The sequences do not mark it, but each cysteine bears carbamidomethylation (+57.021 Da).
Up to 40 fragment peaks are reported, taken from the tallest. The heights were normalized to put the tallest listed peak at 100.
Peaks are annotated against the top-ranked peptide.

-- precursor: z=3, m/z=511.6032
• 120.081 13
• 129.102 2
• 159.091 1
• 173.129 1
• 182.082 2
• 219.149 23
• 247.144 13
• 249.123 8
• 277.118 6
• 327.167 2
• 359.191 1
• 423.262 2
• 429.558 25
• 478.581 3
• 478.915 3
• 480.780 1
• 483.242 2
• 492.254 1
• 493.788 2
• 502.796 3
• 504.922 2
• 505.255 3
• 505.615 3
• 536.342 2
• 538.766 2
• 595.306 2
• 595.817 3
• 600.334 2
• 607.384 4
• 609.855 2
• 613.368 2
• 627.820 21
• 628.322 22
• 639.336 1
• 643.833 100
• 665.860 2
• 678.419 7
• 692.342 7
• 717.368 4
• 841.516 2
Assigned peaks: 643.833 -> y11(2+); 429.558 -> y11(3+); 219.149 -> a2; 628.322 -> b11-17(2+) 13C; 627.820 -> b11-17(2+); 120.081 -> imm. F; 247.144 -> b2; 717.368 -> y12(2+); 478.915 -> y12(3+) 13C; 478.581 -> y12(3+); 595.306 -> y10(2+); 538.766 -> y9(2+); 129.102 -> y1-18; 359.191 -> y3
Putative peptide: VFPLMLCKNAPDK, probability 0.90
Modified residues: only the fixed ones | Elemental formula: C69H113N17O18S2 | Error: -0.9 ppm | Matched intensity: 76% | Cleavages seen: 5 of 12 | Order not fixed by the main ion series: M5-A10, P11-K13

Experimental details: Fragmentation was done with HCD. No biological sample was used; the peptides were synthesised.